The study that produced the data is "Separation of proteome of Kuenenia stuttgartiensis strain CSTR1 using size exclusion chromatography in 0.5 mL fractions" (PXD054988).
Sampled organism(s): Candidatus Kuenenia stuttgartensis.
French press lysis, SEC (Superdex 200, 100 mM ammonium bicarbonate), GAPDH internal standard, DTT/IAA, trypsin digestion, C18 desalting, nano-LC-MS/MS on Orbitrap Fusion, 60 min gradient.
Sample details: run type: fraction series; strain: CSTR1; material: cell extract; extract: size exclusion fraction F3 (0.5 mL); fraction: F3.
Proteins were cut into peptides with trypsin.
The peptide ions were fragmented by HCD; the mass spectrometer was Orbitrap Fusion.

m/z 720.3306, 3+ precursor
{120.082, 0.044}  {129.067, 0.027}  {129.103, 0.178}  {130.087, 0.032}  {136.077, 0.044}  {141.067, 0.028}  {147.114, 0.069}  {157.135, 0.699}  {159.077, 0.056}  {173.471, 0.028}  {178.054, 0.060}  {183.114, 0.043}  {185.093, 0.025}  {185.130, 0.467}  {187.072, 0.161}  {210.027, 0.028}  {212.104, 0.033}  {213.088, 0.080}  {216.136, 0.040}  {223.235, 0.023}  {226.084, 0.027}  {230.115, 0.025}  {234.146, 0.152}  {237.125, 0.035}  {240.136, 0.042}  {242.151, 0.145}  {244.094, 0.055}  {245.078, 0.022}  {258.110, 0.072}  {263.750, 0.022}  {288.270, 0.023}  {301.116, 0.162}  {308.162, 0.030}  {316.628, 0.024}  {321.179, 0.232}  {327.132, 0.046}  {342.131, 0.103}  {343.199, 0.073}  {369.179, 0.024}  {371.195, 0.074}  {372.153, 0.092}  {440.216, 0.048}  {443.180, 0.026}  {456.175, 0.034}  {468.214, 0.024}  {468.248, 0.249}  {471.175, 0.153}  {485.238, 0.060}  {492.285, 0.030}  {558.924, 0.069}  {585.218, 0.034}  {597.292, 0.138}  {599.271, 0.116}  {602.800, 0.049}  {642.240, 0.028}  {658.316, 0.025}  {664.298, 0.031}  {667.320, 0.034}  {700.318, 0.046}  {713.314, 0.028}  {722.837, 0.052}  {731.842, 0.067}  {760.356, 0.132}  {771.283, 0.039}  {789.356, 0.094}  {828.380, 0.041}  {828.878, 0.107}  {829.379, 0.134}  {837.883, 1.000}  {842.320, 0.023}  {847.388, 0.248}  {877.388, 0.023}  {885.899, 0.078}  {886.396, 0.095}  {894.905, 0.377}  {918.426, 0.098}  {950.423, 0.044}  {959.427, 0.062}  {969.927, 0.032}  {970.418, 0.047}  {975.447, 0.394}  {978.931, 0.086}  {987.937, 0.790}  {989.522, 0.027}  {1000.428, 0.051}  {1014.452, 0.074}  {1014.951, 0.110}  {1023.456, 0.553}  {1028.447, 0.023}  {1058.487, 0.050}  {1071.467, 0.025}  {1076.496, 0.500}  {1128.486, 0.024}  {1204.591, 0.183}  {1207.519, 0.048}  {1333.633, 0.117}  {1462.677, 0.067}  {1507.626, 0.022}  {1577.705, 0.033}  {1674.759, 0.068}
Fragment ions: y1 +K = 147.114; y2 +S = 234.146; y3 +S = 321.179; y4 +F = 468.248; y5 +E = 597.292; y6 +Y = 760.356; y7 +S = 847.388; y8 +A = 918.426; y9 +G = 975.447; y10 +T = 1076.496; y11 +K = 1204.591; y11^2 = 602.800; y12 +E = 1333.633; y12^2 = 667.320; y13 +E = 1462.677; y13^2 = 731.842; y14 +D = 1577.705; y14^2 = 789.356; y15 +P = 1674.759; y15^2 = 837.883; y16^2 +N = 894.905; y17^2 +E = 959.427; y18^2 +G = 987.937; y19^2 +A = 1023.456; b2 +LA = 185.130; b3 +G = 242.151; b4 +E = 371.195; b5 +N = 485.238; b14^2 = 700.318; y1-H2O = 129.103; y1-NH3 = 130.087; y2-H2O = 216.136; y7-H2O = 829.379; y10-H2O = 1058.487; y12-H2O^2 = 658.316; y13-H2O^2 = 722.837; y15-H2O^2 = 828.878; y16-H2O^2 = 885.899; y16-NH3^2 = 886.396; y17-H2O^2 = 950.423; y18-H2O^2 = 978.931; y19-H2O^2 = 1014.452; y19-NH3^2 = 1014.951; b5-NH3 = 468.214; a2 = 157.135; a4 = 343.199; internal AG = 129.067; internal TG-H2O = 141.067; internal TG = 159.077; internal PD-CO = 185.093; internal GE = 187.072; internal NP = 212.104; internal PD = 213.088; internal EN-H2O = 226.084; internal TGA = 230.115; internal EN = 244.094; internal DE = 245.078; internal AGE = 258.110; internal GEN = 301.116; internal NPD = 327.132; internal PDE = 342.131; internal AGEN = 372.153; internal ENPD = 456.175; internal PDEE = 471.175; internal PDEEK = 599.271; imm. F = 120.082; imm. Y = 136.077
Top hit: LAGENPDEEKTGASYEFSSK
Conf.: very high, 99%
Theoretical neutral mass: 2157.9702 Da
Intensity explained: 90%
Cleavages seen: 19 of 19
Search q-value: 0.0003
Observed mass: 2157.970 Da